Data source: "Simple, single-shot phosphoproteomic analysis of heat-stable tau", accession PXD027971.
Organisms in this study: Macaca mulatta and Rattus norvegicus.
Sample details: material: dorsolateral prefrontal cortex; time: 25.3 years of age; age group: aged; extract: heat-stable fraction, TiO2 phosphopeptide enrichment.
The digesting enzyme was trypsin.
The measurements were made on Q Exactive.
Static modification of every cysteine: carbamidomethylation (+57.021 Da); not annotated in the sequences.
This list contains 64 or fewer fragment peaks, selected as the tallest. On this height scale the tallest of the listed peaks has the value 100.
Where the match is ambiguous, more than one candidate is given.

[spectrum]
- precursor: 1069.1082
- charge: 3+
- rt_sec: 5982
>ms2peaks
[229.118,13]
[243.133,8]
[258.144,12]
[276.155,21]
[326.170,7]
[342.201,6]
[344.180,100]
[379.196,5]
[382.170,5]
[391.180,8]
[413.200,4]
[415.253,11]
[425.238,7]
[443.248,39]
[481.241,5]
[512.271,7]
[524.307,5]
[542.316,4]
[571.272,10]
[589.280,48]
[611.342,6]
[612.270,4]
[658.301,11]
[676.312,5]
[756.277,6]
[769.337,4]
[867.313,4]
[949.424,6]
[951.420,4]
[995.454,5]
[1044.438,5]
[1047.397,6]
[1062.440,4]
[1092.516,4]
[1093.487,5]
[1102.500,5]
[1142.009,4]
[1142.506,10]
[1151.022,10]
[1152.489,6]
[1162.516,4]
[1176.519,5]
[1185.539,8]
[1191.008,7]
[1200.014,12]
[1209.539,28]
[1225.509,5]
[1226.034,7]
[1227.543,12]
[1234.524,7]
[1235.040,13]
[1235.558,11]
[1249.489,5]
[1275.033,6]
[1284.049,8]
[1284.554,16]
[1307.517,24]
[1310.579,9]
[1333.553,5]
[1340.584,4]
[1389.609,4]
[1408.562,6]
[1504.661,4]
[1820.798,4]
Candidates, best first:
#1 TLEVVS(ph)PS(ph)QSVTGSAGHTPYYQS(ph)PTDEK (50%)
#2 TLEVVS(ph)PSQS(ph)VTGSAGHTPYYQS(ph)PTDEK (35%)
The doubt is over which residue is modified.
Observed mass: 3204.303 Da
Labelled peaks (first sequence):
  276.16 y2
  391.18 y3
  589.28 y5
  756.28 y6
  1047.40 y8
  1307.52 y10
  1408.56 y11
  344.18 b3
  443.25 b4
  542.32 b5
  1225.51 b22++
  258.14 y2-H2O
  571.27 y5-H2O
  658.30 y6-H3PO4
  867.31 y7-NH3
  949.42 y8-H3PO4
  1209.54 y10-H3PO4
  1310.58 y11-H3PO4
  1504.66 y13-H3PO4
  1820.80 y17-H3PO4
  1044.44 y19-NH3++
  1200.01 y22-H3PO4++
  326.17 b3-H2O
  425.24 b4-H2O
  524.31 b5-H2O
  611.34 b6-H3PO4
  1152.49 b21-H2O++
  1176.52 b22-H3PO4++
  415.25 a4
  229.12 internal-EV
  243.13 internal-LE
  342.20 internal-LEV